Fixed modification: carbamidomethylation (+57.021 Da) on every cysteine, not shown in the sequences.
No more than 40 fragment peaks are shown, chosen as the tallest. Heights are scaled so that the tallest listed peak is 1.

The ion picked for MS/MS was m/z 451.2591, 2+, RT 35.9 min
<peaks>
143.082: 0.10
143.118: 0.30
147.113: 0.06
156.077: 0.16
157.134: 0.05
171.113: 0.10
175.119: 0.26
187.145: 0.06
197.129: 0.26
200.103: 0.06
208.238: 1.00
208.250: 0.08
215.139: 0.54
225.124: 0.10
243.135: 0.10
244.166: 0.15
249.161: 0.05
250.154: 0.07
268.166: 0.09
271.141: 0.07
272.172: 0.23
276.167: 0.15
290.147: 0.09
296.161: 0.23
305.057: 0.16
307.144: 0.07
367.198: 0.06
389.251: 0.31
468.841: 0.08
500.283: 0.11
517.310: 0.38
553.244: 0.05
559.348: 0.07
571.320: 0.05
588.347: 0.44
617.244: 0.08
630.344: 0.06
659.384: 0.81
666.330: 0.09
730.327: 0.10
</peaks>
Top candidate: ELAAQITR [99%]
Calculated mass: 900.5029 Da
Error: +0.8 ppm
Intensity explained: 53%
From protein: alpha-1,2-Mannosidase (Man1c1, Q6NXK9)
Protein positions: 471-478
Species: Mus musculus
Residues the ladder does not order: E1-L2
Matched peaks:
ion	m/z
AA internal	143.082
y1	175.119
AQ internal	200.103
a2	215.139
b2-H2O	225.124
b2	243.135
y4-H2O 2+	250.154
AAQ internal	271.141
y2	276.167
b3-H2O	296.161
b4-H2O	367.198
y3	389.251
y4-NH3	500.283
y4	517.310
y5-NH3	571.320
y5	588.347
y6	659.384

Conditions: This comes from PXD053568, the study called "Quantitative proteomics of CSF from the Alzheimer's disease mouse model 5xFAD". The sample was obtained from Mus musculus. The study tests how amyloid pathology in the 5xFAD Alzheimer's disease mouse model changes the cerebrospinal fluid proteome, using an improved CSF collection method. CSF from 7-month-old 5xFAD mice and wild-type littermates (n = 5 each) was analysed by label-free LC-MS/MS with both data-dependent and data-independent acquisition. Recorded for this sample: material: cerebrospinal fluid. Enzyme used for proteolysis: trypsin. Fragmentation: HCD; instrument: Q Exactive HF.